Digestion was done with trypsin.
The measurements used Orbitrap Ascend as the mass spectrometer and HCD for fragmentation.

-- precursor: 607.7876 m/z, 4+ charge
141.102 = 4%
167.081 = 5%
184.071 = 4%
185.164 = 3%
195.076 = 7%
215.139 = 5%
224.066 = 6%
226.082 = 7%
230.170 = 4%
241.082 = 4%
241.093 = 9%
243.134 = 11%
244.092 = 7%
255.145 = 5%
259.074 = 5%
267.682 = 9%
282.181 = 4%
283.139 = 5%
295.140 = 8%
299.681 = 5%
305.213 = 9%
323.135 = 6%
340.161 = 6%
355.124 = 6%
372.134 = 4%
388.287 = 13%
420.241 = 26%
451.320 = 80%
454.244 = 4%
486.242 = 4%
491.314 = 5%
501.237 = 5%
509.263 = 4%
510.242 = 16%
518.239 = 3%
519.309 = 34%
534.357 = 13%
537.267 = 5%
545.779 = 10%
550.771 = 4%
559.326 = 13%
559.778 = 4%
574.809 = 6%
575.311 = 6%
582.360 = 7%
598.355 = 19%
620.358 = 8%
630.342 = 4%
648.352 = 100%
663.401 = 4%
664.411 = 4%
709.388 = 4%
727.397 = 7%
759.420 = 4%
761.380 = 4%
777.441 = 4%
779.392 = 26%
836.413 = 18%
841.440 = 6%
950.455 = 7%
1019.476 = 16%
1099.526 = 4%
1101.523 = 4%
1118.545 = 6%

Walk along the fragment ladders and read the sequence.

Precursor (4+) at m/z 607.7876: neutral mass 2427.121 Da.

The y series goes from the C-terminus, and its starting value is water plus a proton (19.018):
y1 451.320: +432.302 = K(+304.21)
y2 598.355: +147.035 = M(+15.99)
y3 727.397: +129.042 = E
y4 841.440: +114.043 = N
y6 1099.526: +258.086 = maybe E + E
The last y ion falls 1328.60 short of MH+, which corresponds to a stretch of undetermined residues

Series: b; read from: N-terminus; start: a proton (1.007):
b1 420.241: +419.234 = D with the terminal +304.21
b2 519.309: +99.068 = V
b3 648.352: +129.043 = E
b4 779.392: +131.040 = M
b5 836.413: +57.021 = G
b6 950.455: +114.042 = N

b 950.455 plus y 1099.526 differs from the neutral mass plus two protons by 379.15 = a stretch of undetermined residues

Reading, N- to C-terminus: [TMTpro]-DVEMGN[gap 379.15][gap 258.086]NEM[Oxidation]K[TMTpro] (unresolved stretches are given as masses).

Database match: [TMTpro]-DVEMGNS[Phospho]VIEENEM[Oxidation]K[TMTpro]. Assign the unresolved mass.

S[Phospho]VI accounts for the 379.15 gap (calc. 379.151).
EE accounts for the 258.086 gap (calc. 258.085).
Whole peptide: calculated 2427.120 Da, measured 2427.121.

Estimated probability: 99%
Assignments:
| m/z | ion |
|---|---|
| 215.139 | internal IE-28 |
| 226.082 | internal EN-18 |
| 243.134 | internal IE |
| 244.092 | internal EN |
| 267.682 | y2-64(2+) |
| 299.681 | y2(2+) |
| 305.213 | cleaved tag |
| 420.241 | b1 |
| 451.320 | y1 |
| 491.314 | a2 |
| 519.309 | b2 |
| 534.357 | y2-64 |
| 598.355 | y2 |
| 620.358 | a3 |
| 630.342 | b3-18 |
| 648.352 | b3 |
| 663.401 | y3-64 |
| 709.388 | y3-18 |
| 727.397 | y3 |
| 761.380 | b4-18 |
| 777.441 | y4-64 |
| 779.392 | b4 |
| 836.413 | b5 |
| 841.440 | y4 |
| 950.455 | b6 |
| 1019.476 | b7-98 |
| 1099.526 | y6 |
| 1118.545 | b8-98 |